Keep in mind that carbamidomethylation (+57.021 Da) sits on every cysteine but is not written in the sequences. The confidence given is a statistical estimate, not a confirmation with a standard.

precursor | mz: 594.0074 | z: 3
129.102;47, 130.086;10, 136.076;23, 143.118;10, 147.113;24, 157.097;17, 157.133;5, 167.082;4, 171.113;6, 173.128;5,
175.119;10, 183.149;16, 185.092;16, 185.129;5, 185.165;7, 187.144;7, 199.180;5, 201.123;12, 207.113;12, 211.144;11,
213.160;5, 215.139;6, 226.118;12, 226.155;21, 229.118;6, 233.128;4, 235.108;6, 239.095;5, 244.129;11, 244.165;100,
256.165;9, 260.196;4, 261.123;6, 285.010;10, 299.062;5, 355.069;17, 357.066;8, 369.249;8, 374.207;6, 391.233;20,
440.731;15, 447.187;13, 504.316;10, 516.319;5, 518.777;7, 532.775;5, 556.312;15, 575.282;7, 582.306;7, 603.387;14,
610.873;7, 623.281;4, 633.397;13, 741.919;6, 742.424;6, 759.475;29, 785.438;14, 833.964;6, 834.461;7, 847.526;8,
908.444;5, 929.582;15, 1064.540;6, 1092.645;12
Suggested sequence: IPSFDKYGIGVVLFPK
Confidence: firm
Not ruled out: n/a
Modified residues: none | Formula: C88H134N18O21 | Precursor error: +1.8 ppm | Intensity explained: 73% | Bond coverage: 13 of 15 | Taxon: Aliivibrio salmonicida | Observed mass: 1779.000 Da
Annotated peaks: {"129.102": "y1-H2O", "130.086": "y1-NH3", "136.076": "Imm-Y", "143.118": "GI-CO internal", "147.113": "y1", "157.097": "GV internal", "167.082": "PS-H2O internal", "171.113": "GI internal", "183.149": "a2", "185.092": "PS internal", "185.165": "VL-CO internal", "207.113": "SF-CO internal", "211.144": "b2", "213.160": "VL internal", "226.155": "y2-H2O", "235.108": "SF internal", "244.129": "DK internal", "244.165": "y2", "256.165": "GVV internal", "369.249": "IGVV internal", "374.207": "y3-NH3", "391.233": "y3", "447.187": "PSFD internal", "504.316": "y4", "556.312": "y15+++", "575.282": "PSFDK internal", "603.387": "y5", "610.873": "y11++", "741.919": "y13++", "742.424": "y13++ M+1", "759.475": "y7", "785.438": "y14++", "833.964": "y15++", "834.461": "y15++ M+1", "908.444": "b8", "929.582": "y9", "1092.645": "y10"}

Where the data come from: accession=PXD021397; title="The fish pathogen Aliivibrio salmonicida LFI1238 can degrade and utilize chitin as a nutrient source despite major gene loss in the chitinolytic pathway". Sample organism: Aliivibrio salmonicida LFI1238. Recorded for this sample: strain: LFI1238; medium: minimal medium with 1% beta-chitin as sole carbon source; time: mid-exponential phase. The digest was prepared with trypsin. Which instrument and fragmentation? Q Exactive and HCD.